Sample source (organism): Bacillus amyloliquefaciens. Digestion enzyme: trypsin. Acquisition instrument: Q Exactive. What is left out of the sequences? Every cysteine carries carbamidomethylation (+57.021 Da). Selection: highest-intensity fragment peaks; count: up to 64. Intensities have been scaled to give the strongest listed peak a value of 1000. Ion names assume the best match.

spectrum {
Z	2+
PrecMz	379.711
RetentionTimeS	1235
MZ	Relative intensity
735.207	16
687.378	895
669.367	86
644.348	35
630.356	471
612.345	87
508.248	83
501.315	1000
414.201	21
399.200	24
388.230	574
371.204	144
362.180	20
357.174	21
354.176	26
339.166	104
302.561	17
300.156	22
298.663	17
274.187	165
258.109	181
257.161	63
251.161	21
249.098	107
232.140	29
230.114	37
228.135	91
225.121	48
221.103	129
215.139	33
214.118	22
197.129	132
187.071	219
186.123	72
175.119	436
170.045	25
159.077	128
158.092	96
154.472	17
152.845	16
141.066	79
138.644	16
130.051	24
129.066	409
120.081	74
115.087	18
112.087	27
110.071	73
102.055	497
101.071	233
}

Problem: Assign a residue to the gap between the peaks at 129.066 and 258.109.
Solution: Observed 129.043, residue mass 129.043, matched to glutamate (E).

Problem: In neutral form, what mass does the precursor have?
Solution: 757.407 Da, where the mass equals 2 times (m/z − 1.00728).

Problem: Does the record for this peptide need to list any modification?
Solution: No modification to report.

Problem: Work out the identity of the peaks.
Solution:
| m/z | ion |
|---|---|
| 101.071 | a(2) |
| 102.055 | imm(E) |
| 112.087 | imm(R-NH3) |
| 129.066 | b(2) |
| 158.092 | y(1)-NH3 |
| 159.077 | GE-CO internal |
| 175.119 | y(1) |
| 186.123 | NV-CO internal |
| 187.071 | GE internal |
| 214.118 | NV internal |
| 228.135 | LN internal |
| 230.114 | a(3) |
| 251.161 | y(4) 2+ |
| 257.161 | y(2)-NH3 |
| 258.109 | b(3) |
| 274.187 | y(2) |
| 300.156 | GEL internal |
| 339.166 | ELN-H2O internal |
| 357.174 | ELN internal |
| 388.230 | y(3) |
| 414.201 | GELN internal |
| 501.315 | y(4) |
| 612.345 | y(5)-H2O |
| 630.356 | y(5) |
| 669.367 | y(6)-H2O |
| 687.378 | y(6) |

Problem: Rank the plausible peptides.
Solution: AGELNVR
Posterior probability: 0.99

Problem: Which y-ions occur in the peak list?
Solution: y1, y2, y3, y4, y5 and y6.

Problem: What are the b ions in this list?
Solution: b2 and b3.

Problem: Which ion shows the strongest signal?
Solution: Identity of m/z 501.315: y(4) - the last 4 residues (LNVR), charge 1+.

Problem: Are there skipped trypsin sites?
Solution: No missed sites.